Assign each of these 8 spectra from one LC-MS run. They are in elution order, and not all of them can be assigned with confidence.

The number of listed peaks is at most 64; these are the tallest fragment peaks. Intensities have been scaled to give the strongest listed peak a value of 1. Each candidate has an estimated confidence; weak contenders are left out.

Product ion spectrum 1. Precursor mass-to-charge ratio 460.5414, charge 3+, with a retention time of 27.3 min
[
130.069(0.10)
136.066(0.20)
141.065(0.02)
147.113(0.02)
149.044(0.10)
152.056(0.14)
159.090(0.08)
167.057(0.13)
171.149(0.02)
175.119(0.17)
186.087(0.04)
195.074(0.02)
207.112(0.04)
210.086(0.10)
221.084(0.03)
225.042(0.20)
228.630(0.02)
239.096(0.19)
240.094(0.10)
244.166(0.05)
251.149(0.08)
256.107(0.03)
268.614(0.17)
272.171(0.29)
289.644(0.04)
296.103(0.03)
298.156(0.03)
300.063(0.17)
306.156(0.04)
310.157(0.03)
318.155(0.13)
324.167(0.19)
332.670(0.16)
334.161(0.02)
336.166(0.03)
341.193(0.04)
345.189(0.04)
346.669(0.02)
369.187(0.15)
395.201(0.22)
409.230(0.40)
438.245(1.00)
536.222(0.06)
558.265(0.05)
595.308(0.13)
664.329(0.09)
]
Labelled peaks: y1+ = 175.119 | GQ internal = 186.087 | y4++ = 268.614 | y2+ = 272.171 | b3-H2O+ = 306.156 | b3+ = 324.167 | y3-H3PO4+ = 341.193 | b4+ = 395.201 | y4-H3PO4+ = 438.245 | y4+ = 536.222 | b5+ = 558.265
Proposed peptide: SVHAYTGQPS[Phospho]PR
Probability: 0.99

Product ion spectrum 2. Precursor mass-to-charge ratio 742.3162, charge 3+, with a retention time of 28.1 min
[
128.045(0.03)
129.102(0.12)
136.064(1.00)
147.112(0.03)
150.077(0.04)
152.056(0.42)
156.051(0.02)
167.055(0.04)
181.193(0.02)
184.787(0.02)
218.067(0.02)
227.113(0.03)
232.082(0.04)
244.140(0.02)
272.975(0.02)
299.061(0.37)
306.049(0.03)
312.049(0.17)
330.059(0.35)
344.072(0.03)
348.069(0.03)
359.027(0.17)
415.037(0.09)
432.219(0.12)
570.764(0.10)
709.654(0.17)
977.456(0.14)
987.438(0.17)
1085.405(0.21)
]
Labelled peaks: y1-H2O+ = 129.102 | y1+ = 147.112 | b2-NH3+ = 227.113 | b2+ = 244.140 | b4+ = 432.219 | y10++ = 570.764 | precursor-H3PO4+++ = 709.654 | y9+ = 977.456 | b9-H3PO4+ = 987.438 | b9+ = 1085.405
Proposed peptide: SRSTT[Phospho]ELDDYSTNKN[Deamidated]GNNK
Probability: 0.65
Lower-ranked matches: SRSTT[Phospho]ELDDYSTNKNGNN[Deamidated]K [0.05]; something unlisted [0.30]

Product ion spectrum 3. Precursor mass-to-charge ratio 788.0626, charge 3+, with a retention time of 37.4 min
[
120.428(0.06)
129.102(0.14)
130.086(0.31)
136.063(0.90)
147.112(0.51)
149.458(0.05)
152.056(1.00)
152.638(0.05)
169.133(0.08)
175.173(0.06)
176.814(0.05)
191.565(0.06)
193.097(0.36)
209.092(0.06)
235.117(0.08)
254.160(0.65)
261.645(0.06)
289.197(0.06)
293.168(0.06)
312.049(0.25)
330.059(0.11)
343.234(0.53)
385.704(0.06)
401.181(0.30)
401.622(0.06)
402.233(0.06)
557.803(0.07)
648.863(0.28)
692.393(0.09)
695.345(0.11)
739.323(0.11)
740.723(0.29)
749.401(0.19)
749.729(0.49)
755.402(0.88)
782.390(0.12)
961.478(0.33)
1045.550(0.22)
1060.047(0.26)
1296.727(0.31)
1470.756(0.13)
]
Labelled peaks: y1-H2O+ = 129.102 | y1-NH3+ = 130.086 | y1+ = 147.112 | b2+ = 254.160 | y3+ = 343.234 | y12++ = 648.863 | b7-H3PO4+ = 695.345 | precursor-H3PO4+++ = 755.402 | precursor-NH3+++ = 782.390 | b19-H3PO4++ = 961.478 | y12+ = 1296.727
Proposed peptide: RPT[Phospho]SN[Deamidated]GVVSSPNSTSRPTLPVK
Probability: 0.75
Lower-ranked matches: something unlisted [0.25]

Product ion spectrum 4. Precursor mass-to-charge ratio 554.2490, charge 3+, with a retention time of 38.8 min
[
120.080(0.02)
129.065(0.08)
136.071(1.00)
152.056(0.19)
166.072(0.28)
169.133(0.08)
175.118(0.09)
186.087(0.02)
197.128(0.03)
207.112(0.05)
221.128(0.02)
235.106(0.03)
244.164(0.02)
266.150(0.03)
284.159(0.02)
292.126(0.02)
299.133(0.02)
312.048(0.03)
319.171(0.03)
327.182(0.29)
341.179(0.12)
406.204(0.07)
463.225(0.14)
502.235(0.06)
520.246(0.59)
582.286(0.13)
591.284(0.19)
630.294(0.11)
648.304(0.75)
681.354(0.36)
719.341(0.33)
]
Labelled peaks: AG internal = 129.065 | a2+ = 169.133 | y1+ = 175.118 | GAG internal = 186.087 | b2+ = 197.128 | YA-CO internal = 207.112 | YA internal = 235.106 | b3-H2O+ = 266.150 | b3+ = 284.159 | YAG internal = 292.126 | y3+ = 319.171 | y4+ = 406.204 | y5+ = 463.225 | y6-H2O+ = 502.235 | y6+ = 520.246 | b7-H3PO4+ = 582.286 | y7+ = 591.284 | y8-H2O+ = 630.294 | y8+ = 648.304 | b8-H3PO4+ = 681.354 | y9+ = 719.341
Proposed peptide: PVSSAAS[Phospho]VYAGAGGSGSR
Probability: 0.50
Lower-ranked matches: PVSS[Phospho]AASVYAGAGGSGSR [0.40]; PVS[Phospho]SAASVYAGAGGSGSR [0.05]

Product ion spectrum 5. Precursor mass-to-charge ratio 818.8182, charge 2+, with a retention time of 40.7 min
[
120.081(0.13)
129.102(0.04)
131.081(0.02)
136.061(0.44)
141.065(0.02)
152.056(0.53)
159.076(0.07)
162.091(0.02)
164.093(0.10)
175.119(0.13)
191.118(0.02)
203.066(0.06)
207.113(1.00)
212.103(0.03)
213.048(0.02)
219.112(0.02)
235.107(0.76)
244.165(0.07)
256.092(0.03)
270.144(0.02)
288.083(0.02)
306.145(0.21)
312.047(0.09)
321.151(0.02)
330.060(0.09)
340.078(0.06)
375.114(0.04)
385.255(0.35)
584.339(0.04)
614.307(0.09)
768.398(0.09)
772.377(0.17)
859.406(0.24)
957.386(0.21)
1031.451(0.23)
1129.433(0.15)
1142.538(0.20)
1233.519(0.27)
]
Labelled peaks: immonium F = 120.081 | AS-CO internal = 131.081 | AS-H2O internal = 141.065 | AS internal = 159.076 | y1+ = 175.119 | FA-CO internal = 191.118 | SD internal = 203.066 | a2+ = 207.113 | FA internal = 219.112 | b2+ = 235.107 | DGD internal = 288.083 | b3+ = 306.145 | SDGD internal = 375.114 | y3+ = 385.255 | y5-H3PO4+ = 614.307 | y7-H3PO4+ = 772.377 | y8-H3PO4+ = 859.406 | y8+ = 957.386 | y10-H3PO4+ = 1031.451 | y10+ = 1129.433 | y12-H3PO4+ = 1233.519
Proposed peptide: SFASDGDSGTC[Carbamidomethyl]S[Phospho]PLR
Probability: 0.90

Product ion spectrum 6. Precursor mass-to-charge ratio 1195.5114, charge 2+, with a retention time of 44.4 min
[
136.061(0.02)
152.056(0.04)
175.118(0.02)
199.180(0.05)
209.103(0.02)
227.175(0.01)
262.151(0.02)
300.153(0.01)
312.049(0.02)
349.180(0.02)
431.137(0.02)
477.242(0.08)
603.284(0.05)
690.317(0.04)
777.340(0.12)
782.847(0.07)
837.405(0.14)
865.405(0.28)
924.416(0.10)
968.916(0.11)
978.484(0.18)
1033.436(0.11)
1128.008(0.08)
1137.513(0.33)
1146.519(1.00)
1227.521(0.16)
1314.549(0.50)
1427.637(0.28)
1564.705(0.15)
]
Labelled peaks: y1+ = 175.118 | a2+ = 199.180 | AH internal = 209.103 | b2+ = 227.175 | y2+ = 262.151 | LEG internal = 300.153 | y3+ = 349.180 | EGED internal = 431.137 | y4+ = 477.242 | y6-H2O+ = 603.284 | y7-H2O+ = 690.317 | y8-H2O+ = 777.340 | y15-H3PO4++ = 782.847 | a8+ = 837.405 | b8+ = 865.405 | y9-H2O+ = 924.416 | y19-H3PO4++ = 968.916 | b9+ = 978.484 | y20-H3PO4++ = 1033.436 | precursor-H3PO4++ = 1146.519 | y12-H2O+ = 1227.521 | y13-H3PO4+ = 1314.549 | y14-H3PO4+ = 1427.637 | y15-H3PO4+ = 1564.705
Proposed peptide: LLEGEDAHLS[Phospho]SSQ[Deamidated]FSSGSQSSR
Probability: 0.90

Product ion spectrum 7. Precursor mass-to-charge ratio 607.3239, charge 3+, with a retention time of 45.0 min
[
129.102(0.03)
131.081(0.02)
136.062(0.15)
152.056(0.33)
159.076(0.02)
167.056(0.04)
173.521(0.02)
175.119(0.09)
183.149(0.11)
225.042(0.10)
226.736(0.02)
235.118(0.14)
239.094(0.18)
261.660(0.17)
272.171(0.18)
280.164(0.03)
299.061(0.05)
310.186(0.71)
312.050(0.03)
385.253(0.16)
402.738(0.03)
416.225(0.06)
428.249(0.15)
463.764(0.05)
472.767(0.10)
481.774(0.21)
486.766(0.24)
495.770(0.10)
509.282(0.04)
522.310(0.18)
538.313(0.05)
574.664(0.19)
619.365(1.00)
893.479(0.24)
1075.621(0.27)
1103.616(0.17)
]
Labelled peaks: a2+ = 131.081 | b2+ = 159.076 | y1+ = 175.119 | PH internal = 235.118 | y4++ = 261.660 | y2+ = 272.171 | y5++ = 310.186 | y3+ = 385.253 | b4+ = 416.225 | b10-H3PO4++ = 495.770 | y4+ = 522.310 | precursor-H3PO4+++ = 574.664 | y5+ = 619.365 | b9-H3PO4+ = 893.479 | b11-H3PO4+ = 1103.616
Proposed peptide: ASTRPPTLS[Phospho]PIPHIPR
Probability: 0.90
Lower-ranked matches: ASTRPPT[Phospho]LSPIPHIPR [0.10]

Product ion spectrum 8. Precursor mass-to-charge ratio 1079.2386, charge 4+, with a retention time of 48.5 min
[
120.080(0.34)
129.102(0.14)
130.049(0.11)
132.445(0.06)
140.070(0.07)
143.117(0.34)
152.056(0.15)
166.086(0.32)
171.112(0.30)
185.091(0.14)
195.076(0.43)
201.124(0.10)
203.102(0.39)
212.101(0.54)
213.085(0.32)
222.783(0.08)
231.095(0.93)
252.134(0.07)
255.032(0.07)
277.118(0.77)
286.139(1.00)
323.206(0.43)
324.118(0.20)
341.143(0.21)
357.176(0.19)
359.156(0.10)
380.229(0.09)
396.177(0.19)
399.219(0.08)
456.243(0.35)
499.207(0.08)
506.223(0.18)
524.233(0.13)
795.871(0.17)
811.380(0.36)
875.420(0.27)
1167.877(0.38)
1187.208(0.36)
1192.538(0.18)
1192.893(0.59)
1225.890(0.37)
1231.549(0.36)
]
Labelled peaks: immonium F = 120.080 | a2+ = 143.117 | y1+ = 166.086 | b2+ = 171.112 | GPP internal = 252.134 | y2-H2O+ = 277.118 | b3+ = 286.139 | PPK internal = 323.206 | QET-H2O internal = 341.143 | EQV internal = 357.176 | QET internal = 359.156 | GPPK internal = 380.229 | y3+ = 396.177 | b4+ = 399.219 | b5+ = 456.243 | y4-H2O+ = 506.223 | y4+ = 524.233 | b16++ = 811.380 | b17++ = 875.420
Proposed peptide: AVDLGPPKPSDQETGEQVS[Phospho]SPSSHPALHTTTEDSAGVQTEF
Probability: 0.35
Lower-ranked matches: something unlisted [0.65]

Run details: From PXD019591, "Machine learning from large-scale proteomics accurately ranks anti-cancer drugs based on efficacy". Sample organism: Homo sapiens. Experimental condition: material: cancer cell line. Proteolysis was carried out with trypsin. Acquired on Q Exactive Plus.